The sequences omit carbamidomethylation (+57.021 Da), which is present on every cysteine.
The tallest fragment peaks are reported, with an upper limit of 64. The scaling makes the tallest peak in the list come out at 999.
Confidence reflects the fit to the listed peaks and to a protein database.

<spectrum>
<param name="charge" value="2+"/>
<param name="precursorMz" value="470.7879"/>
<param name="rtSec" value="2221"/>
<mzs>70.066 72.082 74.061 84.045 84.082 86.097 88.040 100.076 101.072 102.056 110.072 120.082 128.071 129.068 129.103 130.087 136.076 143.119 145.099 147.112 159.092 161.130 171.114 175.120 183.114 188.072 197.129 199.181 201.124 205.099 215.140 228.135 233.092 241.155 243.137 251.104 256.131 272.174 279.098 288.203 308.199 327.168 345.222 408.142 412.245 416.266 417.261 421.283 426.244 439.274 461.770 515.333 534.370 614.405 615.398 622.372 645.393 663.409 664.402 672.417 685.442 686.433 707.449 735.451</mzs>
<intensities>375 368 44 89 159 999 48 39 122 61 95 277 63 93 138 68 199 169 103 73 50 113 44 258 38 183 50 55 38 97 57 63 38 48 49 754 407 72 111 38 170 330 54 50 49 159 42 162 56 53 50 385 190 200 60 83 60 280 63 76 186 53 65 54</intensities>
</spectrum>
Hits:
#1 (fo)-VQAVVAVAR (confidence 0.90)
Modifications: formylation on the N-terminus
Chemical formula: C41H73N13O12
Monoisotopic mass: 939.5502 Da
Precursor error: +11.8 ppm
Bond coverage: 7 of 8
Order not fixed by the main ion series: V7-A8
Annotated peaks: 72.082 [imm V] | 84.045 [imm Q-NH3] | 100.076 [a1] | 101.072 [imm Q] | 128.071 [b1] | 175.120 [y1] | 228.135 [a2] | 256.131 [b2] | 327.168 [b3] | 345.222 [y3] | 416.266 [y4] | 426.244 [b4] | 515.333 [y5] | 614.405 [y6] | 685.442 [y7]

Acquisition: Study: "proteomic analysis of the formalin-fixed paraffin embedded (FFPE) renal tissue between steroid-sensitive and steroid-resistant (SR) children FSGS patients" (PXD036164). Derived from Homo sapiens. Sample details: material: kidney biopsy, formalin-fixed paraffin-embedded; clinical group: focal segmental glomerulosclerosis (children). Digestion was done with trypsin. Peptides were fragmented with HCD and the spectra were recorded on Q Exactive HF.